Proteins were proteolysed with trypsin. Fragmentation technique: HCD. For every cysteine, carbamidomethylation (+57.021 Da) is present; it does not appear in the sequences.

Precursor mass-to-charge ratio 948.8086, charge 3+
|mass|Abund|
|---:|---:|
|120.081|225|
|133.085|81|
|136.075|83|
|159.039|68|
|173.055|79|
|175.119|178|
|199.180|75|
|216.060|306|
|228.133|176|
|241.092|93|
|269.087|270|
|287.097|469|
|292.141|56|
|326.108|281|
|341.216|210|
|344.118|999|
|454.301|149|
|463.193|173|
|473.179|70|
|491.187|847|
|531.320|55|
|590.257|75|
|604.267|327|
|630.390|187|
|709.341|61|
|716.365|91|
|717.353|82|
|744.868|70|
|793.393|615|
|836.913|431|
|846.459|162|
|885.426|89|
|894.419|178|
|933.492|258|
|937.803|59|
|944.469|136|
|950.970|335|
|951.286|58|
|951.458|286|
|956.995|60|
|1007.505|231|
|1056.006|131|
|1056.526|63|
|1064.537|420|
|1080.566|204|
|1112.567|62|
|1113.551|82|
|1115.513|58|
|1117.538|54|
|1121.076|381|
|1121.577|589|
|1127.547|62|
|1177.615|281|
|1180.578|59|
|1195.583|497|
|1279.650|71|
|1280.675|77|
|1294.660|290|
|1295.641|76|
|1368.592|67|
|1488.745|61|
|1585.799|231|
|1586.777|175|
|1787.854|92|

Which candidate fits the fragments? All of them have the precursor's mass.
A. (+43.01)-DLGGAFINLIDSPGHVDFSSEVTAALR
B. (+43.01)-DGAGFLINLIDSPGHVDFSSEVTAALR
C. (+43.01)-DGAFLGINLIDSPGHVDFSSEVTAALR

Pick B, (+43.01)-DGAGFLINLIDSPGHVDFSSEVTAALR. How many b and y ions does each candidate match? 24 for A, 30 for B and 27 for C.

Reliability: confident, 99%
Identified fragments: 120.081 [F immonium], 159.039 [b1], 175.119 [y1], 216.060 [b2], 228.133 [internal-IN], 269.087 [b3-H2O], 287.097 [b3], 292.141 [internal-PGH], 326.108 [b4-H2O], 341.216 [internal-LIN], 344.118 [b4], 454.301 [internal-LINL], 463.193 [a5], 473.179 [b5-H2O], 491.187 [b5], 531.320 [y5], 604.267 [b6], 630.390 [y6], 716.365 [y13^2+], 717.353 [b7], 744.868 [y14^2+], 793.393 [y15^2+], 836.913 [y16^2+], 846.459 [y8], 885.426 [y17-H2O^2+], 894.419 [y17^2+], 933.492 [y9], 944.469 [b9], 950.970 [y18^2+], 1007.505 [y19^2+], 1056.006 [y20-NH3^2+], 1064.537 [y20^2+], 1080.566 [y10], 1112.567 [y21-NH3^2+], 1121.076 [y21^2+], 1121.577 [y21^2+ iso1], 1177.615 [y22^2+], 1195.583 [y11], 1279.650 [y24^2+], 1294.660 [y12], 1488.745 [y14], 1585.799 [y15], 1787.854 [y17]